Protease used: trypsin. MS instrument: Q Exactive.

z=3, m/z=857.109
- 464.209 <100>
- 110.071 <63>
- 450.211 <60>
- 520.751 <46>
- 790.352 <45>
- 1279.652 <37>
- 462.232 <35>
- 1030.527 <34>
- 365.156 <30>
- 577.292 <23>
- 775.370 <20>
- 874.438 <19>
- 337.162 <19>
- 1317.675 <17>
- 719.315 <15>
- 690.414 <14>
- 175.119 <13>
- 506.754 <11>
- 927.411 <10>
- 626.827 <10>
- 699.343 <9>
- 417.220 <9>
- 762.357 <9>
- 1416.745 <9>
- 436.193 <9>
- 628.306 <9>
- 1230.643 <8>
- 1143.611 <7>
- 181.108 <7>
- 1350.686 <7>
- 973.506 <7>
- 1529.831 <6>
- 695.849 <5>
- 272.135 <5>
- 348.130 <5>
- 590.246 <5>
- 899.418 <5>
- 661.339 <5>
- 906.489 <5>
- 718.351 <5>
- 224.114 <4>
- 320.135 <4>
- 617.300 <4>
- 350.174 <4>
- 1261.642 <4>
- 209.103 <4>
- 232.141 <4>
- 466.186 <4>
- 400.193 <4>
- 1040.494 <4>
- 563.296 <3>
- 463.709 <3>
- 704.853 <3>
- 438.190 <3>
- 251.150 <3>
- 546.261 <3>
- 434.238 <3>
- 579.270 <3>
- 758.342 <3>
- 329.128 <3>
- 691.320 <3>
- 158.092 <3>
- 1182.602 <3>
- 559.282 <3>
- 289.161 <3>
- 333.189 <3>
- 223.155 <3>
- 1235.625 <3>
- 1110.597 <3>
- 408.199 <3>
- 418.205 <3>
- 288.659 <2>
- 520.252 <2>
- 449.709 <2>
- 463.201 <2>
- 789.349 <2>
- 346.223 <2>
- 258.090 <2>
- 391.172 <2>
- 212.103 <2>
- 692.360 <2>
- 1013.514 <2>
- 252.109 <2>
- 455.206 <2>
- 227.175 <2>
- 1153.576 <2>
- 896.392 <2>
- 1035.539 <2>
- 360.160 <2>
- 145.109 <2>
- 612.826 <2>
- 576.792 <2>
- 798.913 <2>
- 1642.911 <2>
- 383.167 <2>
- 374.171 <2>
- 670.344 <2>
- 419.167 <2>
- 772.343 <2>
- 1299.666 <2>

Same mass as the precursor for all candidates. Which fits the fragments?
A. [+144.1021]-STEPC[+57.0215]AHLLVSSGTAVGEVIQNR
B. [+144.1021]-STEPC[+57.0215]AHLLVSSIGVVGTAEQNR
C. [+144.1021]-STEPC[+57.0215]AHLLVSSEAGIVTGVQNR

The answer is B, [+144.1021]-STEPC[+57.0215]AHLLVSSIGVVGTAEQNR. Matched b and y ions stand at 23 for A, 31 for B and 23 for C.

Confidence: very strong
Annotated peaks:
Imm-H: 110.07
intact tag: 145.11
y1-17: 158.09
y1: 175.12
int(AH-28): 181.11
int(AH): 209.10
int(HL-28): 223.16
int(LL): 227.18
b1: 232.14
int(HL): 251.15
int(PC[+57.0215]): 258.09
y2-17: 272.14
y2: 289.16
int(PC[+57.0215]A): 329.13
b2: 333.19
y3-17: 400.19
y3: 417.22
a3: 434.24
b7-18^2: 455.21
b3: 462.23
b7^2: 464.21
int(PC[+57.0215]AH): 466.19
b8^2: 520.75
y4: 546.26
b4: 559.28
b9^2: 577.29
int(PC[+57.0215]AHL): 579.27
y5: 617.30
b10^2: 626.83
b11-18^2: 661.34
b11^2: 670.34
a5: 691.32
b12-18^2: 704.85
y6: 718.35
b5: 719.32
y7-17: 758.34
a6: 762.36
b6-18: 772.34
y7: 775.37
b6: 790.35
b14^2: 798.91
y8: 874.44
a7: 899.42
b7: 927.41
y9: 973.51
y10: 1030.53
b8: 1040.49
y11: 1143.61
b9: 1153.58
y12: 1230.64
y13-18: 1299.67
y13: 1317.68
y14: 1416.75
y15: 1529.83
y16: 1642.91